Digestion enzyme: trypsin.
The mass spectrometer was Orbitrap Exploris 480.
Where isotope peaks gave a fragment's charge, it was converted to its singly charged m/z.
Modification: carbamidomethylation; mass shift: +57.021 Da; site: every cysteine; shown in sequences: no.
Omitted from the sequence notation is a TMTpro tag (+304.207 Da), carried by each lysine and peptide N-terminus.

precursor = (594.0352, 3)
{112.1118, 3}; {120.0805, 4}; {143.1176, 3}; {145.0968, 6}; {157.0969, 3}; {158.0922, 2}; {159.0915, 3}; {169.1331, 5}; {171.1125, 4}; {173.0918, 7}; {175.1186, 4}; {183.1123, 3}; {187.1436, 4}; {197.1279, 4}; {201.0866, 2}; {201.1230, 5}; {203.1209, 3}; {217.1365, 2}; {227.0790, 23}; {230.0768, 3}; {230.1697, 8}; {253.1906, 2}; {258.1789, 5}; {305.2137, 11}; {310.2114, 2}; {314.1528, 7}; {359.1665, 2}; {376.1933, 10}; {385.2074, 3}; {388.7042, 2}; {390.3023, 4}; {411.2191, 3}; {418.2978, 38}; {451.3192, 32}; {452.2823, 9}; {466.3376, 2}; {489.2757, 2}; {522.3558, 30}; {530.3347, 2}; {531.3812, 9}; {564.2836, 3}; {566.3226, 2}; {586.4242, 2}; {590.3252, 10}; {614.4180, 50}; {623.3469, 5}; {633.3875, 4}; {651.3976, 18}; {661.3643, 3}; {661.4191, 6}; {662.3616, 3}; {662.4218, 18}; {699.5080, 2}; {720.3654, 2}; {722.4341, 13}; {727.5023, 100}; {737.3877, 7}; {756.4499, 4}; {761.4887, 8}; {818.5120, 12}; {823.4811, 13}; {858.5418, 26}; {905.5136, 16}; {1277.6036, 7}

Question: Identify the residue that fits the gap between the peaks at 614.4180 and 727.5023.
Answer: A gap of 113.0843 fits leucine or isoleucine (L/I), residue mass 113.0841.

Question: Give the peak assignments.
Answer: internal-TA-CO = 145.0968, internal-PV-CO = 169.1331, internal-TA = 173.0918, internal-VT-H2O = 183.1123, internal-PV = 197.1279, internal-AE = 201.0866, internal-VT = 201.1230, whole tag = 305.2137, internal-PVL = 310.2114, a1 = 390.3023, b1 = 418.2978, y1 = 451.3192, y2 = 522.3558, a3 = 586.4242, b3 = 614.4180, y3-H2O = 633.3875, y3 = 651.3976, a4 = 699.5080, y4 = 722.4341, b4 = 727.5023, y5 = 823.4811, b5 = 858.5418

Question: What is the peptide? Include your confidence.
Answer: {"LPVLMVTAEAK": "99%"}

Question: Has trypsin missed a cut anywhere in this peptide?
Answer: No.

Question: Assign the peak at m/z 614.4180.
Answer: For m/z 614.4180, the assignment is b3: the first 3 residues (LPV), charge 1+.